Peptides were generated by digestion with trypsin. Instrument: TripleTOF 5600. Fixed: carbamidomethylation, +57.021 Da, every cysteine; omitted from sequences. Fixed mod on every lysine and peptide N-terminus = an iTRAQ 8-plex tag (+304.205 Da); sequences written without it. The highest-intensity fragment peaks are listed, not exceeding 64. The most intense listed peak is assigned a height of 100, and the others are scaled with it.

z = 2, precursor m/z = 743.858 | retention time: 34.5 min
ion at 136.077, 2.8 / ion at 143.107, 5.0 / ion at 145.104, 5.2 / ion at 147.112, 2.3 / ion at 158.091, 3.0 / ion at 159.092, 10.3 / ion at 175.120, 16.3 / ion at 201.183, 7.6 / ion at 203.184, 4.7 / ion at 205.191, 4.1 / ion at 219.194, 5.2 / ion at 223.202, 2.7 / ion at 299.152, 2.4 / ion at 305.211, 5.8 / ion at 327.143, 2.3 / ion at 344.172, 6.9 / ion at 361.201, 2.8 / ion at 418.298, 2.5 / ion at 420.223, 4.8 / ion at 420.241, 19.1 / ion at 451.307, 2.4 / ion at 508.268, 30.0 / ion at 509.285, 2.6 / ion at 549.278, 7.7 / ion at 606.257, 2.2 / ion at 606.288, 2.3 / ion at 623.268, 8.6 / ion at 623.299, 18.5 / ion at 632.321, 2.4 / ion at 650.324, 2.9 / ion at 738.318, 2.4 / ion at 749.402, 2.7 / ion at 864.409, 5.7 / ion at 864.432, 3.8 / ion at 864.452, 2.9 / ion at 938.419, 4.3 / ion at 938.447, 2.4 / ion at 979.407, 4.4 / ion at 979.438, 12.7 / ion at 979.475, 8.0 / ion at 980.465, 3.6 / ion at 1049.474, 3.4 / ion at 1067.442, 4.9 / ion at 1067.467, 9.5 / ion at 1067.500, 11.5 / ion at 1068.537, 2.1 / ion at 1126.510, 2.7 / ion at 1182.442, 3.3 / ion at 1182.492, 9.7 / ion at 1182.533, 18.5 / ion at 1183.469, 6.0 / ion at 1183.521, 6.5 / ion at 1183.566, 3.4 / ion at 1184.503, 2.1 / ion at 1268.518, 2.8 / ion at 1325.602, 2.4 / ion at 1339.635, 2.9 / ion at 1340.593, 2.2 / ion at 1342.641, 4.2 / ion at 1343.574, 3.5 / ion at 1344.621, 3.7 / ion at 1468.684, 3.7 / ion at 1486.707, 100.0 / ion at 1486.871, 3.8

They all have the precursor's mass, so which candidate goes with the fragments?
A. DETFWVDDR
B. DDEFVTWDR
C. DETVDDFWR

Candidate C, DETVDDFWR. Matched ions (b and y): 6 for A, 3 for B and 14 for C.

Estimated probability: 0.99
Fragment assignments:
1486.71	p
508.27	y3
420.24	b1
623.30	y4
175.12	y1
979.44	b6
159.09	imm. W
1067.47	y8
549.28	b2
344.17	y2-17
305.21	tag ion
864.43	b5
1049.47	y8-18
158.09	y1-17
650.32	b3
361.20	y2
749.40	b4
1126.51	b7
632.32	b3-18
738.32	y5
938.45	y7
606.26	y4-17